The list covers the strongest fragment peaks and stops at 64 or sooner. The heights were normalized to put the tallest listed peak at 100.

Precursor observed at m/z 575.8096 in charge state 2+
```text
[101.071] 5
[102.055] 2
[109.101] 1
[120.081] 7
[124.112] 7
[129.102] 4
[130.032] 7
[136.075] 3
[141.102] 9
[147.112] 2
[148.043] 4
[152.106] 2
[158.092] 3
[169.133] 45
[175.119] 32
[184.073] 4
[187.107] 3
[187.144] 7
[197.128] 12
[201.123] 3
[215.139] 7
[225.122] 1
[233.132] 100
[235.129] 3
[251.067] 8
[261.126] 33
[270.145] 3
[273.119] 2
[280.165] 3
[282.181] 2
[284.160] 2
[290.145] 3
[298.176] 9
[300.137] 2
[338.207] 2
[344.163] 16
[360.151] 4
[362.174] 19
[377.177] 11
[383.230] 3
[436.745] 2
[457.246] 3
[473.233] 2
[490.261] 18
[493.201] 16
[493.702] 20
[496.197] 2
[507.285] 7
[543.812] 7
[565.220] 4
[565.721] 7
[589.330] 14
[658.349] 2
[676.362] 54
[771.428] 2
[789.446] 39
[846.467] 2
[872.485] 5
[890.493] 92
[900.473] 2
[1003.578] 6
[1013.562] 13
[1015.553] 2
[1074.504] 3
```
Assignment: M[+15.9949]ITLSVLSDR [99%]
Formula: C48H87N13O17S; Calculated mass: 1149.6064 Da; Error: -1.5 ppm; Bond coverage: 9 of 9; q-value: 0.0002; Protein: 40S ribosomal protein S25 (D9Q98_002564, A0A9D4TU23); Location: 59-68; Observed mass: 1149.605 Da; Order not shown by the fragments: none
Marked peaks:
158.092	y1-NH3
175.119	y1
187.107	int. SV
187.144	int. IT-CO
197.128	b2-CH4SO
201.123	int. LS
215.139	int. IT
233.132	a2
261.126	b2
273.119	y2-NH3
290.145	y2
298.176	b3-CH4SO
344.163	b3-H2O
360.151	y3-NH3
362.174	b3
377.177	y3
436.745	y8-H2O^2+
457.246	b4-H2O
473.233	y4-NH3
490.261	y4
543.812	precursor-CH4SO^2+
589.330	y5
658.349	y6-H2O
676.362	y6
771.428	y7-H2O
789.446	y7
872.485	y8-H2O
890.493	y8
1003.578	y9

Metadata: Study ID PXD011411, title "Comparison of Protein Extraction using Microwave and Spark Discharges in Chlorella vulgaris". The sample is from Chlorella vulgaris. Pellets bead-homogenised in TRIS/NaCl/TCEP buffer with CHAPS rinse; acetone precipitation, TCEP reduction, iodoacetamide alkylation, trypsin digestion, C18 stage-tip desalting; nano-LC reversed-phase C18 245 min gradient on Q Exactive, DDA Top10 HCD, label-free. Conditions of this sample: material: whole cells; treatment: spark discharge; extract: pellet; time: directly processed. The proteins underwent trypsin digestion. Acquired on Q Exactive with HCD.